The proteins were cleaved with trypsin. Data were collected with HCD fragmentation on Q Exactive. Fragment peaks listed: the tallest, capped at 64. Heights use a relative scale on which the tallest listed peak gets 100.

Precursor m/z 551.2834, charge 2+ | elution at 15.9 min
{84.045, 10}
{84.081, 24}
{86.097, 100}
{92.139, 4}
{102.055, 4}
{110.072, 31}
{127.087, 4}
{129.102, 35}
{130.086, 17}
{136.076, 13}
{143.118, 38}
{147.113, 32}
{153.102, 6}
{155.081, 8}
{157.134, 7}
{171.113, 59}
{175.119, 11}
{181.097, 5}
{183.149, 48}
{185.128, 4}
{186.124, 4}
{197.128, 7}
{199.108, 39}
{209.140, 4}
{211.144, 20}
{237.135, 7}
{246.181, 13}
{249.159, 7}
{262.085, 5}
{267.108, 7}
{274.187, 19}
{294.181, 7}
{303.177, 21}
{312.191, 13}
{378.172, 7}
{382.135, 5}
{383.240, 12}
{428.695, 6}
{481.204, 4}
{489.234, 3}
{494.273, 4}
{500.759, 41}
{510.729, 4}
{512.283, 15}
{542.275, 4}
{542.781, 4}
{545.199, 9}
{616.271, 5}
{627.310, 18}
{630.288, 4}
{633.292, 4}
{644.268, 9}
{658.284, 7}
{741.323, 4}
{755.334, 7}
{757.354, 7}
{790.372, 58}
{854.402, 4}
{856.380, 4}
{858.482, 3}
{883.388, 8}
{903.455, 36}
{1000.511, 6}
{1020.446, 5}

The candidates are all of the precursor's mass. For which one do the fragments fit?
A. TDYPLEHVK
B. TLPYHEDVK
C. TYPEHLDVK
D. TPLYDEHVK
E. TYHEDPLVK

Option D. Series b and y, matched ions: 8 for A, 9 for B, 6 for C, 13 for D and 6 for E.

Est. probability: 99%
Peak annotations:
mz,ion
147.113,y1
246.181,y2
383.240,y3
512.283,y4
627.310,y5
790.372,y6
903.455,y7
1000.511,y8
500.759,y8^2+
199.108,b2
312.191,b3
856.380,b7
428.695,b7^2+
129.102,y1-H2O
130.086,y1-NH3
494.273,y4-H2O
181.097,b2-H2O
294.181,b3-H2O
171.113,a2
542.275,prec-H2O^2+
183.149,int PL-CO
209.140,int HV-CO
211.144,int PL
237.135,int HV
267.108,int EH
382.135,int DEH
481.204,int DEHV
489.234,int PLYD
545.199,int YDEH
755.334,int PLYDEH
84.045,Imm-E-H2O
84.081,Imm-K-NH3
86.097,Imm-L/I
102.055,Imm-E
110.072,Imm-H
136.076,Imm-Y
542.781,prec-H2O^2+ isotope